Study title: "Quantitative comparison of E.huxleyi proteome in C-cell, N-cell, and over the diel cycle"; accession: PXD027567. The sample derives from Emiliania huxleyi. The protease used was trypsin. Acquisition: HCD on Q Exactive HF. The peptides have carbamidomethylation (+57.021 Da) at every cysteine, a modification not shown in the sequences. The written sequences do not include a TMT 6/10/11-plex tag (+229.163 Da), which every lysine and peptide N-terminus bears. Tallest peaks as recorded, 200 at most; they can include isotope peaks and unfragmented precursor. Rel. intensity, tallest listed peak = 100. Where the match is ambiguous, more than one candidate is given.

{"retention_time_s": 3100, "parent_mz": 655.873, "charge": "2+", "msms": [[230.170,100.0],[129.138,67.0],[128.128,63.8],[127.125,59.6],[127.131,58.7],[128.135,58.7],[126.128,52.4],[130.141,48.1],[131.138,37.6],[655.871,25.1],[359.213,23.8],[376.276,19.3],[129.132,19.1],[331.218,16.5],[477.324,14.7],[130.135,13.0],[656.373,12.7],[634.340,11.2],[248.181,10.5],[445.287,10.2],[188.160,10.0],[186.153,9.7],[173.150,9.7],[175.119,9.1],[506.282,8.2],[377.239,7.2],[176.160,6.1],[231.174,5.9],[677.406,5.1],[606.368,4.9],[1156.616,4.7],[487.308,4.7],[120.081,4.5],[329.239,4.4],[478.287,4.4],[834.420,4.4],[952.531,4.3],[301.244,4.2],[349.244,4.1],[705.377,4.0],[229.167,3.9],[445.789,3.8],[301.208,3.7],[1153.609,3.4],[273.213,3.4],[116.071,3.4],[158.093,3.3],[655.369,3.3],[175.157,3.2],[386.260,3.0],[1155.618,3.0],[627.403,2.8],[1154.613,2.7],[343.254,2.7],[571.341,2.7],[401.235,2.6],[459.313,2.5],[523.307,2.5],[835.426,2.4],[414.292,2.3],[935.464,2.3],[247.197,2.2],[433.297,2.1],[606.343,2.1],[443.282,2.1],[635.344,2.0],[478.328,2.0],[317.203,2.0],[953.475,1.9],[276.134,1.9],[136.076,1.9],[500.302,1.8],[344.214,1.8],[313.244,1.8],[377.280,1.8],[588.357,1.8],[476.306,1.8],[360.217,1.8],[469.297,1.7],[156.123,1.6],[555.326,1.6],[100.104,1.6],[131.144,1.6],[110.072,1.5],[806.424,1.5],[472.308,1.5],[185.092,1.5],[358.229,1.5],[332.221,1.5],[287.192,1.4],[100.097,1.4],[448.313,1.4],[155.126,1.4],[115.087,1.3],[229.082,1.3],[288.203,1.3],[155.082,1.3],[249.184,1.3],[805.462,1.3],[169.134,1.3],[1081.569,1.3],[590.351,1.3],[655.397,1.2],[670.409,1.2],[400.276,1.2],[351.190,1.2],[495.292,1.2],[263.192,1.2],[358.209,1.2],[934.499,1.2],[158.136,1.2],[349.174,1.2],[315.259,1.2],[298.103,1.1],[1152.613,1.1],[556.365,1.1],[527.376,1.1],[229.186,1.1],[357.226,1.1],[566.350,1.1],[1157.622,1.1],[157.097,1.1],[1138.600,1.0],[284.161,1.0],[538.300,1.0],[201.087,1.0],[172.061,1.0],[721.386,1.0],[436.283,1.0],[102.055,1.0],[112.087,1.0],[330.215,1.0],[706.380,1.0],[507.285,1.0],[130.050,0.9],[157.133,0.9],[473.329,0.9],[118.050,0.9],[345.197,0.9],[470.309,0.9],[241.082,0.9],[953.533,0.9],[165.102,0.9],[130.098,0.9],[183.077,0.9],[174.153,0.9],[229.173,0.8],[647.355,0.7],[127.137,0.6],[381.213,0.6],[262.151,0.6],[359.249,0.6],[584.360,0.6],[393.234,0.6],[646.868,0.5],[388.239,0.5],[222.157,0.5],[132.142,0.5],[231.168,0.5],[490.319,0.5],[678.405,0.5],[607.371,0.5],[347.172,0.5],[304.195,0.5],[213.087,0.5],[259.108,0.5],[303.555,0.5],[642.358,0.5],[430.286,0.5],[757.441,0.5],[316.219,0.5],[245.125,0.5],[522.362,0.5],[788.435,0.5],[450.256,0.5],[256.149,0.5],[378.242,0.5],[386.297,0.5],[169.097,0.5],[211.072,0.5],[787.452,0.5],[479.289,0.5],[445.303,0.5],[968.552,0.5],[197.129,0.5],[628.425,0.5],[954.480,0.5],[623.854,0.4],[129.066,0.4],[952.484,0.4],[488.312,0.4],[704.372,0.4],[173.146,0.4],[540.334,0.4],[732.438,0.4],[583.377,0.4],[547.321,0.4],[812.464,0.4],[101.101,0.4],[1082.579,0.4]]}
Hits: {"EFQAETK": "very high, 99%"}
PTMs: only the fixed ones; Calculated mass: 1309.7284 Da; Explained intensity: 75%; Bonds covered: 6 of 6; Precursor neutral mass: 1309.731 Da; Residues whose order the peaks leave open: none
Peak assignments: [(376.276, "y1"), (477.324, "y2"), (606.368, "y3"), (677.406, "y4"), (805.462, "y5"), (952.531, "y6"), (359.213, "b1"), (506.282, "b2"), (634.340, "b3"), (705.377, "b4"), (834.420, "b5"), (935.464, "b6"), (359.249, "y1-NH3"), (459.313, "y2-H2O"), (588.357, "y3-H2O"), (787.452, "y5-H2O"), (788.435, "y5-NH3"), (331.218, "a1"), (478.287, "a2"), (606.343, "a3"), (806.424, "a5"), (646.868, "parent-H2O(2+)"), (647.355, "parent-NH3(2+)"), (655.871, "parent(2+)"), (347.172, "internal FQA"), (102.055, "immonium E"), (120.081, "immonium F"), (230.170, "intact tag"), (126.128, "reporter ion"), (127.125, "reporter ion"), (127.131, "reporter ion"), (127.137, "reporter ion"), (128.128, "reporter ion"), (128.135, "reporter ion"), (129.132, "reporter ion"), (129.138, "reporter ion"), (130.135, "reporter ion"), (130.141, "reporter ion"), (131.138, "reporter ion"), (131.144, "reporter ion"), (132.142, "reporter ion M+1"), (231.174, "intact tag M+1"), (332.221, "a1 M+1"), (360.217, "b1 M+1"), (377.280, "y1 M+1"), (478.328, "y2 M+1"), (479.289, "a2 M+1"), (507.285, "b2 M+1"), (607.371, "y3 M+1"), (635.344, "b3 M+1"), (656.373, "parent(2+) M+1"), (678.405, "y4 M+1"), (706.380, "b4 M+1"), (835.426, "b5 M+1"), (953.533, "y6 M+1")]